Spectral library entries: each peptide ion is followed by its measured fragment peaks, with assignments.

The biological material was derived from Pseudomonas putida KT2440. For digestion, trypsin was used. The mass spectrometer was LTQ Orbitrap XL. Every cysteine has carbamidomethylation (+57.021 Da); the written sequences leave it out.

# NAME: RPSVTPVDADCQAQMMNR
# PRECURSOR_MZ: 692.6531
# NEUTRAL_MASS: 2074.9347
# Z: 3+
m/e,INTENSITY,Ion
175.1183,42,y1
289.1616,92,y2
312.1561,76,internal-PVD
420.2008,138,y3
426.7339,19,b8(2+)
458.2428,45,
476.2517,39,
486.2352,146,
541.3099,311,b5
551.2423,238,y4
679.3010,231,y5
694.3618,434,
737.4276,135,b7
750.3387,348,y6
852.4598,223,b8
878.3976,93,y7
883.4624,999,
923.4926,47,b9
1038.5319,217,b10
ID confidence: 99%